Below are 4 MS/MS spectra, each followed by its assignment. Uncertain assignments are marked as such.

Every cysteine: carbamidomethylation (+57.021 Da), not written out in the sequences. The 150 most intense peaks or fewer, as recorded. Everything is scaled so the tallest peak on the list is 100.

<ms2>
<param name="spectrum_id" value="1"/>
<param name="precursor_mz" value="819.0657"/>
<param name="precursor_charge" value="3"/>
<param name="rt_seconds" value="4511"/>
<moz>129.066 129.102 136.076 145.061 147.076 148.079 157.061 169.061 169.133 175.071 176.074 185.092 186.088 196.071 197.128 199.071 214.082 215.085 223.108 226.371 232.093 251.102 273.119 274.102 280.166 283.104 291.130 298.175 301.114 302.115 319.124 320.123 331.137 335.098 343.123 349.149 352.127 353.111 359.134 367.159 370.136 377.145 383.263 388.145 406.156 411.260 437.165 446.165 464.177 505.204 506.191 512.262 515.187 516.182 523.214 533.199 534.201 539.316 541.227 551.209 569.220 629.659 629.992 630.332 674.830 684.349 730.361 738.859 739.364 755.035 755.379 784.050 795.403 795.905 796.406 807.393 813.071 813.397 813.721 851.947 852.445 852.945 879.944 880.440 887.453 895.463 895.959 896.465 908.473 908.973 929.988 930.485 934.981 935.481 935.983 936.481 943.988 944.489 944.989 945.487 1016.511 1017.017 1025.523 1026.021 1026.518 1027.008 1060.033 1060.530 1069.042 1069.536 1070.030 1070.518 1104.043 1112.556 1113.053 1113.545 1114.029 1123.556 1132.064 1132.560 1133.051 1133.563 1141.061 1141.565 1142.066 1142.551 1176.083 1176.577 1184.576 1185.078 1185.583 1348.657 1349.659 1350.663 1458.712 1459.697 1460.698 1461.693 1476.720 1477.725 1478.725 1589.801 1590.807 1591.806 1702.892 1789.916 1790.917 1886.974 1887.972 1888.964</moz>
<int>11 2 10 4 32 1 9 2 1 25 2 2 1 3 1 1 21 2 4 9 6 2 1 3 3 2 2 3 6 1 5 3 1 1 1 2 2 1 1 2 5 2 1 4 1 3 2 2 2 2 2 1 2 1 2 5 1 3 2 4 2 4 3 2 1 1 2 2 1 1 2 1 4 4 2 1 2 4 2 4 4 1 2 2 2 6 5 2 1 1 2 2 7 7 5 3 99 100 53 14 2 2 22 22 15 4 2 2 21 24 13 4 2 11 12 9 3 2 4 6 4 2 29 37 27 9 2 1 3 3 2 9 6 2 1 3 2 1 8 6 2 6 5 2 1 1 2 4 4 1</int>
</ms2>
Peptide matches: none found

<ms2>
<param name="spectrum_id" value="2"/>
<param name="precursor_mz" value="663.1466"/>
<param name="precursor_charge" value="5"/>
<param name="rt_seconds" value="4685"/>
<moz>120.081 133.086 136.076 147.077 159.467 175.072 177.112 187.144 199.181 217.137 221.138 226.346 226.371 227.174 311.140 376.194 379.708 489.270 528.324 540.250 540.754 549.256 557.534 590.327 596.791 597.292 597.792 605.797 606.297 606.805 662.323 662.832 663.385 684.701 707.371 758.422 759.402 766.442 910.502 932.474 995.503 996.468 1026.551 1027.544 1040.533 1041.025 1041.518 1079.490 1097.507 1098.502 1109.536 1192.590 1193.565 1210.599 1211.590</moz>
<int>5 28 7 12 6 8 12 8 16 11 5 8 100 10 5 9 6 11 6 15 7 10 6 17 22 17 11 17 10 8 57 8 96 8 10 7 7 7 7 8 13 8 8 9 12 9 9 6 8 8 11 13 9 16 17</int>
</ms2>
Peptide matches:
- IITHPNFN[Deamidated]GNTLDN[Deamidated]DIMLIKLSSPATLNSR (prob. 45%)
- IITHPN[Deamidated]FNGNTLDNDIMLIKLSSPATLNSR picked at isotope +1 (prob. 30%)
- IITHPN[Deamidated]FNGNTLDN[Deamidated]DIMLIKLSSPATLNSR (prob. 10%)
Organism: Sus scrofa
Interpreted peaks, assuming the first: 120.081 = imm. F, 199.181 = a2, 227.174 = b2, 376.194 = y3, 379.708 = y7^2, 489.270 = y4, 590.327 = y5, 596.791 = b11-H2O^2, 597.292 = b11-H2O^2 isotope, 597.792 = b11-H2O^2 2nd isotope, 605.797 = b11^2, 606.297 = b11^2 isotope, 758.422 = y7, 932.474 = y9, 995.503 = b9, 1027.544 = y10-H2O, 1109.536 = b10, 1192.590 = b11-H2O, 1193.565 = b11-NH3, 1210.599 = b11

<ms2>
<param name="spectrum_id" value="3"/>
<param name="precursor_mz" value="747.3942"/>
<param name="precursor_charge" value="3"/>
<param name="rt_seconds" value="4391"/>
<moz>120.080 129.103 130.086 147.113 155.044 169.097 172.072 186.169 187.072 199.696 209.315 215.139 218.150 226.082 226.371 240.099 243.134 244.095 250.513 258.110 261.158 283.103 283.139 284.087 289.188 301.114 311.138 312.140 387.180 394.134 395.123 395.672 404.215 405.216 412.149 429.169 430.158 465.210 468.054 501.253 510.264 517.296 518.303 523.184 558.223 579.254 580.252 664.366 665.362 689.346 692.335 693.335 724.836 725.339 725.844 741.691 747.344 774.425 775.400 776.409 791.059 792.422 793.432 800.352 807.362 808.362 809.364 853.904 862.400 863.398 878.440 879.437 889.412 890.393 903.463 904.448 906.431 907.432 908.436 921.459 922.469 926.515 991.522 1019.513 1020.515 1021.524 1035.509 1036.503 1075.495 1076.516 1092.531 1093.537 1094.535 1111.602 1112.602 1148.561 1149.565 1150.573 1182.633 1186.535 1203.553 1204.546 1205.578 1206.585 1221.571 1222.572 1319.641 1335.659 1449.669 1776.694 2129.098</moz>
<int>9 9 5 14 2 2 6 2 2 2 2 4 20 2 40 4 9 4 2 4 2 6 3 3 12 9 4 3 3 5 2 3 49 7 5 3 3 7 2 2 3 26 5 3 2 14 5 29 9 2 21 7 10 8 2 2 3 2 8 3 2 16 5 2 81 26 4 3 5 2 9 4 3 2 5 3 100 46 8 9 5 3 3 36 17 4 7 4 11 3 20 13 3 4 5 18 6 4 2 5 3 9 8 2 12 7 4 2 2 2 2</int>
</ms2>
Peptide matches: no reliable match

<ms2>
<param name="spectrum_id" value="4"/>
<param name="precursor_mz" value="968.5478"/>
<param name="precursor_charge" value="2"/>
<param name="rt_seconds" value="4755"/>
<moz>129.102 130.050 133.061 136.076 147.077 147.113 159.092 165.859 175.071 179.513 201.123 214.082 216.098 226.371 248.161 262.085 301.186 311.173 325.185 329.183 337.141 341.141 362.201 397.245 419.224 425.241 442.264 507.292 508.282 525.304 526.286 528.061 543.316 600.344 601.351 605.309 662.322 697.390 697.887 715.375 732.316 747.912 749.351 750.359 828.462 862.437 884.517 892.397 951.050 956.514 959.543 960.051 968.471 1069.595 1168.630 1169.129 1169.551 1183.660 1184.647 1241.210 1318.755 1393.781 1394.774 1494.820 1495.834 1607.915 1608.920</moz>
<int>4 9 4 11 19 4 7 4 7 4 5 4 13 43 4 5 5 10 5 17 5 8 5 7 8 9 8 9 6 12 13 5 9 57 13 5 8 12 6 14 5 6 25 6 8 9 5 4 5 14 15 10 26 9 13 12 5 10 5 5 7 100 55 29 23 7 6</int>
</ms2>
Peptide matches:
- SLGALTGPQ[Deamidated]LLSLAQRPGR (prob. 35%)
- SLGALTGPQLLSLAQ[Deamidated]RPGR (prob. 20%)
The doubt is over which residue is modified.
Interpreted peaks, assuming the first: 201.123 = b2, 301.186 = a4, 311.173 = b4-H2O, 329.183 = b4, 442.264 = b5, 525.304 = b6-H2O, 543.316 = b6, 600.344 = b7, 601.351 = b7 isotope, 697.390 = b8, 747.912 = y14^2, 884.517 = y8, 959.543 = prec-H2O^2, 960.051 = prec-H2O^2 isotope, 1318.755 = y12-H2O, 1393.781 = y13, 1394.774 = y13 isotope, 1494.820 = y14, 1495.834 = y14 isotope, 1607.915 = b16, 1608.920 = b16 isotope

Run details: Biological source: Homo sapiens. The study asks how S-nitrosylation of EZH2 changes its protein interaction partners in endothelial cells. EZH2 was immunoprecipitated from human umbilical vein endothelial cells, either untreated or exposed to the nitric oxide donor GSNO, and co-purified proteins were identified by LC-MS/MS. Recorded for this sample: strain: HUVEC; material: endothelial cell lysate; extract: EZH2 immunoprecipitate. The sample was digested using trypsin. Setup: Orbitrap Exploris 240, HCD.